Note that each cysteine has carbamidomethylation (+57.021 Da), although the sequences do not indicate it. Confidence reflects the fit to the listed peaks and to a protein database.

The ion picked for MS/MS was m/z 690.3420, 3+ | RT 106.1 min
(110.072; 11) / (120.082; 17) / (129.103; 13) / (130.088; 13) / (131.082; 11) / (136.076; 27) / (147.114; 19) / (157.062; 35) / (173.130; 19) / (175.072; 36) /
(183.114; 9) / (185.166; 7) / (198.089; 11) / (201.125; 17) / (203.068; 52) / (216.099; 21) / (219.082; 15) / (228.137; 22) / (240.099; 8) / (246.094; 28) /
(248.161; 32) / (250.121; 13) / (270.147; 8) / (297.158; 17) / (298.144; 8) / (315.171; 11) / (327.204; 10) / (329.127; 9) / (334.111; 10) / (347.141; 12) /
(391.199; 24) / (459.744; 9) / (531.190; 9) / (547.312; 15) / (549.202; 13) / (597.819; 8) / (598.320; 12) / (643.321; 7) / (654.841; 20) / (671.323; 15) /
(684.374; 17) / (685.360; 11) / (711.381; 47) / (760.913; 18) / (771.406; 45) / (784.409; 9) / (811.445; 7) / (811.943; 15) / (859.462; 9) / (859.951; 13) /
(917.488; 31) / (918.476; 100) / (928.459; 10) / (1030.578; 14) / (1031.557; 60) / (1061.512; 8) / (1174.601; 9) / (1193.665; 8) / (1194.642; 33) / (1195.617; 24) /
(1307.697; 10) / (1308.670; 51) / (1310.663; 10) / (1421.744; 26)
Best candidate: SDMNTVLNYIFSHAQ[Deamidated]VTK
P(correct): 95%
Chemical formula: C91H141N23O30S; Error: +5.1 ppm; Bonds covered: 14 of 17; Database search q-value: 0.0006; Measured neutral mass: 2068.004 Da; Stretches of unproven order: S1-D2, A14-V16
Interpreted peaks:
(110.072; 11) H immonium / (120.082; 17) F immonium / (129.103; 13) y1-H2O / (130.088; 13) y1-NH3 / (131.082; 11) ? / (136.076; 27) Y immonium / (147.114; 19) y1 / (157.062; 35) ? / (173.130; 19) TV-CO internal / (175.072; 36) a2 /
(183.114; 9) TV-H2O internal / (185.166; 7) ? / (198.089; 11) NT-H2O internal / (201.125; 17) TV internal / (203.068; 52) b2 / (216.099; 21) NT internal / (219.082; 15) ? / (228.137; 22) LN internal / (240.099; 8) ? / (246.094; 28) MN internal /
(248.161; 32) y2 / (250.121; 13) ? / (270.147; 8) ? / (297.158; 17) NTV-H2O internal / (298.144; 8) ? / (315.171; 11) NTV internal / (327.204; 10) VLN internal / (329.127; 9) ? / (334.111; 10) b3 / (347.141; 12) MNT internal /
(391.199; 24) LNY internal / (459.744; 9) y8²⁺ / (531.190; 9) b5-H2O / (547.312; 15) y5 / (549.202; 13) b5 / (597.819; 8) y10²⁺ / (598.320; 12) y10²⁺+i / (643.321; 7) ? / (654.841; 20) y11²⁺ / (671.323; 15) ? /
(684.374; 17) y6 / (685.360; 11) ? / (711.381; 47) y12²⁺ / (760.913; 18) y13²⁺ / (771.406; 45) y7 / (784.409; 9) ? / (811.445; 7) y14²⁺ / (811.943; 15) ? / (859.462; 9) y15-H2O²⁺ / (859.951; 13) y15-NH3²⁺ /
(917.488; 31) ? / (918.476; 100) y8 / (928.459; 10) ? / (1030.578; 14) ? / (1031.557; 60) y9 / (1061.512; 8) ? / (1174.601; 9) ? / (1193.665; 8) ? / (1194.642; 33) y10 / (1195.617; 24) ? /
(1307.697; 10) ? / (1308.670; 51) y11 / (1310.663; 10) ? / (1421.744; 26) y12

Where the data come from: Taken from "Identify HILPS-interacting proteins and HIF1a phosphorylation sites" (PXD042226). Sample source (organism): Homo sapiens. Conditions of this sample: material: RNA pull-down eluate; treatment: bait: biotinylated antisense HILPS RNA (control). Enzyme: trypsin. The instrument was Q Exactive, and the fragmentation method was HCD.